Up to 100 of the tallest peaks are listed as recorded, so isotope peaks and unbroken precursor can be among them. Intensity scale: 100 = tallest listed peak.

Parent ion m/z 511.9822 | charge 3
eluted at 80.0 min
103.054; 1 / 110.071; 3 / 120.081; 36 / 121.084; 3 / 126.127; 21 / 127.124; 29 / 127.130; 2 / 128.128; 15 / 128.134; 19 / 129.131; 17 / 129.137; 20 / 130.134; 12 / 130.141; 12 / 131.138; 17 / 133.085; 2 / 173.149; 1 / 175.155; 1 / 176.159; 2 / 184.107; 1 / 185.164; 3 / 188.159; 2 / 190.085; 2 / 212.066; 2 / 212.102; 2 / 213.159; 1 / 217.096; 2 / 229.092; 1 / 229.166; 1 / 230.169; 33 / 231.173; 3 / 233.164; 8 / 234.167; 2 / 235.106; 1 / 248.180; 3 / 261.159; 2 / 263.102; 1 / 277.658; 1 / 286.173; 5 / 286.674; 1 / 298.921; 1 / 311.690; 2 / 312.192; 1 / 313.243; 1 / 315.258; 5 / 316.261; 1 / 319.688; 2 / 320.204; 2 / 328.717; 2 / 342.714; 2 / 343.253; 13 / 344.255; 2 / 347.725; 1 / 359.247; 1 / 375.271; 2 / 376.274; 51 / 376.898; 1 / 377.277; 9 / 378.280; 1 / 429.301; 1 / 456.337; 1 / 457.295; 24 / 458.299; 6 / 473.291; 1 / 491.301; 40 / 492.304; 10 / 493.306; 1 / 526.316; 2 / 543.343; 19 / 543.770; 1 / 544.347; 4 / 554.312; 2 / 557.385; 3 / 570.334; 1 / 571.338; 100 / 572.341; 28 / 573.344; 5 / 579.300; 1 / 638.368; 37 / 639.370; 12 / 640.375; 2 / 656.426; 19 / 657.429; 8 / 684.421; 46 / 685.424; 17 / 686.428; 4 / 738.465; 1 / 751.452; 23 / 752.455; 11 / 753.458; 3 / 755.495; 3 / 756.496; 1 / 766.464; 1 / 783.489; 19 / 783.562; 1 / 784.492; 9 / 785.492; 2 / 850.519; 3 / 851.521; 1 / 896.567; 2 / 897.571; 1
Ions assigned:
ion	m/z
y1 +K[+229.1629]	376.274
y2 +D	491.301
y3 +F	638.368
y3++	319.688
y4 +L	751.452
y5 +V	850.519
b1 +[+229.1629]-L	343.253
b2 +N	457.295
b3 +N	571.338
b4 +L	684.421
b5 +V	783.489
b6 +L	896.567
y1-NH3	359.247
y2-H2O	473.291
b3-NH3	554.312
b5-NH3	766.464
a1	315.258
a2	429.301
a3	543.343
a4	656.426
a5	755.495
LV-CO internal	185.164
LV internal	213.159
NN internal	229.092
LF-CO internal	233.164
FD-CO internal	235.106
LF internal	261.159
FD internal	263.102
immonium F	120.081
cleaved tag	230.169
tag reporter	126.127
tag reporter	127.124
tag reporter	127.130
tag reporter	128.128
tag reporter	128.134
tag reporter	129.131
tag reporter	129.137
tag reporter	130.134
tag reporter	130.141
tag reporter	131.138
immonium F isotope	121.084
cleaved tag isotope	231.173
LF-CO internal isotope	234.167
a1 isotope	316.261
b1 isotope	344.255
y1 isotope	377.277
y1 2nd isotope	378.280
b2 isotope	458.299
y2 isotope	492.304
y2 2nd isotope	493.306
a3 isotope	544.347
b3 isotope	572.341
b3 2nd isotope	573.344
y3 isotope	639.370
y3 2nd isotope	640.375
a4 isotope	657.429
b4 isotope	685.424
b4 2nd isotope	686.428
y4 isotope	752.455
y4 2nd isotope	753.458
a5 isotope	756.496
b5 isotope	784.492
b5 2nd isotope	785.492
y5 isotope	851.521
b6 isotope	897.571
Best hit: [+229.1629]-LNNLVLFDK[+229.1629] (99%)
Chemical formula: C66[13C]8H122N14[15N]2O18; Calculated mass: 1532.9332 Da; Precursor mass error: -5.5 ppm; Stretches of unproven order: none

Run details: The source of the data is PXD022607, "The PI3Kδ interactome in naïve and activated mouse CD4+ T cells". This one is from Mus musculus. Conditions of this sample: material: CD4+ T cell blasts; extract: streptavidin affinity purification; mixed: p110δ-AviTag vs control pull-down, unstimulated vs TCR-stimulated. The proteins underwent trypsin digestion. Instrument: Q Exactive Plus; fragmentation: HCD.